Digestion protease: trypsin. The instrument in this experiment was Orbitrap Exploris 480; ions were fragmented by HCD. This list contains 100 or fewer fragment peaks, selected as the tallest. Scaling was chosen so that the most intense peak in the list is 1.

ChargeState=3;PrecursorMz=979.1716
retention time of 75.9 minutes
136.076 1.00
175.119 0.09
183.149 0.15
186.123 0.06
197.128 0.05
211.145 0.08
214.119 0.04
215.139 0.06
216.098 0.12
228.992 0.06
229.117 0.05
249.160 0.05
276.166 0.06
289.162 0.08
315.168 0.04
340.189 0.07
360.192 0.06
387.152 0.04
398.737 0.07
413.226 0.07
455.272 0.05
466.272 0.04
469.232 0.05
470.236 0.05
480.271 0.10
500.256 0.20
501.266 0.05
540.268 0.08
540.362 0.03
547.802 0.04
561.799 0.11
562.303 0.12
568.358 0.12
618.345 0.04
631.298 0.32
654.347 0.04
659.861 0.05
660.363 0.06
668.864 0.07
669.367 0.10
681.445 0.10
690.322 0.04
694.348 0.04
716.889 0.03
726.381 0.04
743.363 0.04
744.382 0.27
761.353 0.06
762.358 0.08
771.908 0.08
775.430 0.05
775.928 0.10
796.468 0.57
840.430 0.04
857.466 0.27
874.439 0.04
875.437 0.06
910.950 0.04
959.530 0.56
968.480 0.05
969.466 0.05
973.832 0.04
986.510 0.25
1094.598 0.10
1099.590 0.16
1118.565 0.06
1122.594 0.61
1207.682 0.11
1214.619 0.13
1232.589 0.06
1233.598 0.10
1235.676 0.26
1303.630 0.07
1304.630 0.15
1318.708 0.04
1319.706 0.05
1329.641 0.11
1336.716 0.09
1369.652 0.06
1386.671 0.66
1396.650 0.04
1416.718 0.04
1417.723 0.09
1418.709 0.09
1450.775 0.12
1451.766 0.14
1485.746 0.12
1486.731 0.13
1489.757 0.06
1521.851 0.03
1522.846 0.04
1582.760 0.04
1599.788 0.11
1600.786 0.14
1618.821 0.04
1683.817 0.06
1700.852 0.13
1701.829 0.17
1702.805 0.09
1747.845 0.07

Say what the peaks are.
immonium Y at 136.076, y1 at 175.119, int NV-CO at 186.123, int IT-H2O at 197.128, int NV at 214.119, int IT at 215.139, int TN at 216.098, int LD at 229.117, y2 at 276.166, int TNV at 315.168, int VGDD at 387.152, b7²⁺ at 398.737, y3 at 413.226, b4 at 455.272, b8²⁺ at 480.271, y4 at 500.256, a5 at 540.362, b9²⁺ at 561.799, b9²⁺+i at 562.303, b5 at 568.358, b10²⁺ at 618.345, y5 at 631.298, b11-H2O²⁺ at 659.861, b11-NH3²⁺ at 660.363, b11²⁺ at 668.864, b11²⁺+i at 669.367, b6 at 681.445, b12-H2O²⁺ at 716.889, y6-H2O at 726.381, y13²⁺ at 743.363, y6 at 744.382, b13²⁺ at 775.430, b7 at 796.468, y7-NH3 at 840.430, y7 at 857.466, b8 at 959.530, y8 at 986.510, a9 at 1094.598, y9 at 1099.590, b9 at 1122.594, a10 at 1207.682, y10 at 1214.619, y21-NH3²⁺ at 1232.589, b10 at 1235.676, b11-H2O at 1318.708, b11-NH3 at 1319.706, y11 at 1329.641, b11 at 1336.716, y12-NH3 at 1369.652, y12 at 1386.671, b12 at 1450.775, y13 at 1485.746, y14-NH3 at 1582.760, y14 at 1599.788, y14+i at 1600.786, y15-NH3 at 1683.817

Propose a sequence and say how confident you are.
RQGIILDYYITNVGDDLELIMSHTR
Conf.: very high
Close rivals: none in contention

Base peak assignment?
m/z 136.076 is assigned as immonium Y, that is, the immonium ion of tyrosine.

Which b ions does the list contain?
b4, b5, b6, b7, b8, b9, b10, b11, b12 and b13.